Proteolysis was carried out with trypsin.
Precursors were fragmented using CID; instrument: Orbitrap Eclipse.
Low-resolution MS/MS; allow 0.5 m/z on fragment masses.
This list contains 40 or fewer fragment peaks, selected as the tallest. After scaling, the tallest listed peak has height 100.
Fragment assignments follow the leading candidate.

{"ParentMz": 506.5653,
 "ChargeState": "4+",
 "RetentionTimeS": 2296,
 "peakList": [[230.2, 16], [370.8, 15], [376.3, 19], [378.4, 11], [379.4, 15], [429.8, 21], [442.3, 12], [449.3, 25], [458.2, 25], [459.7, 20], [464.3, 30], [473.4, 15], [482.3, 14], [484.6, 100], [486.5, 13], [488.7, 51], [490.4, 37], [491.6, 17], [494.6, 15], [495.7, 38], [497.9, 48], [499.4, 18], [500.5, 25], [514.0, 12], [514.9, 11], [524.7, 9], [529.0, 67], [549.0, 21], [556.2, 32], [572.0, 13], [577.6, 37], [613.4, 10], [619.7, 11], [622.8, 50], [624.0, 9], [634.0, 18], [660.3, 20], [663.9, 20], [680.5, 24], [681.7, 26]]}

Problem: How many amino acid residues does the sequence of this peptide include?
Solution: Residue count: 13.

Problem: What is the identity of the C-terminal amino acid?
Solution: K (lysine).

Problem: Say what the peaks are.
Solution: 376.3 = y1, 464.3 = b6++, 482.3 = b2-NH3, 484.6 = y6++, 499.4 = b2, 529.0 = b7++, 549.0 = y7++, 577.6 = b8++, 613.4 = y8++, 634.0 = b9++, 660.3 = y3, 663.9 = y9++, 680.5 = b4-NH3

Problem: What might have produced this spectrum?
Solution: [TMT6plex]-RLVVTEEPIPQRK[TMT6plex]
Probability: 99%

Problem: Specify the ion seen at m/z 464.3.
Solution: The peak at m/z 464.3 comes from b6++, that is, the first 6 residues (RLVVTE), charge 2+.

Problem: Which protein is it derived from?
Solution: Proliferation marker protein Ki-67 (Mki67, E9PVX6), residues 2563 to 2575.

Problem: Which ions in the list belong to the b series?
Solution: b2, b6, b7, b8 and b9.